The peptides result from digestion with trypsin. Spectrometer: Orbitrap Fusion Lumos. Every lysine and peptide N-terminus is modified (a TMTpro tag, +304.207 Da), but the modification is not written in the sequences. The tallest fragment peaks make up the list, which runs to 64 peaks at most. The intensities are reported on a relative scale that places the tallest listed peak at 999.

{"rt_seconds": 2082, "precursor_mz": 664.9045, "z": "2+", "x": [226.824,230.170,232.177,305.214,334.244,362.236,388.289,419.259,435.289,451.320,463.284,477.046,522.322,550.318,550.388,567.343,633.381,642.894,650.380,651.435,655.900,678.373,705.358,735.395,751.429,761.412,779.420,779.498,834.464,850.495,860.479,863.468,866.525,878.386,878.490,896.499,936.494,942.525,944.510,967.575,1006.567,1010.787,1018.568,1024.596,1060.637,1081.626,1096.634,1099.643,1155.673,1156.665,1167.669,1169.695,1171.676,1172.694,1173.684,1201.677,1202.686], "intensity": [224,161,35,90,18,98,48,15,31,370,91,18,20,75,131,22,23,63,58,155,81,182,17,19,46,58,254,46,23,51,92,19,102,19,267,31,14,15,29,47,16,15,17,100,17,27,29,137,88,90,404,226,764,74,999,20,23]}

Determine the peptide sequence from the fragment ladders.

Charge 2+ and m/z 664.9045 put the neutral mass of the precursor at 1327.794 Da.

The y series is read from the C-terminus and starts from water plus a proton (19.018):
y1 451.320: +432.302 = K(+304.21)
y2 550.388: +99.068 = V
y3 651.435: +101.047 = T
y4 779.498: +128.063 = Q
y5 866.525: +87.027 = S
y6 967.575: +101.050 = T
Whole peptide (MH+) minus the last y ion: 361.23 = G with the terminal +304.21

Starting from a proton (1.007), the b series reads from the N-terminus:
b1 362.236: +361.229 = G with the terminal +304.21
b2 463.284: +101.048 = T
b3 550.318: +87.034 = S
b4 678.373: +128.055 = Q
b5 779.420: +101.047 = T
b6 878.490: +99.070 = V
Subtracting water and the last b ion from MH+: 432.30 = K(+304.21)

Peptide match GTSQTVK; calc. mass 1327.796 Da.

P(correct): 99%
Fragment assignments:
y1+ +K: 451.320
y2+ +V: 550.388
y3+ +T: 651.435
y4+ +Q: 779.498
y5+ +S: 866.525
y6+ +T: 967.575
b1+ +G: 362.236
b2+ +T: 463.284
b3+ +S: 550.318
b4+ +Q: 678.373
b5+ +T: 779.420
b6+ +V: 878.490
b5-H2O+: 761.412
b6-H2O+: 860.479
a1+: 334.244
a2+: 435.289
a3+: 522.322
a4+: 650.380
a5+: 751.429
a6+: 850.495
prec-H2O++: 655.900
whole tag: 305.214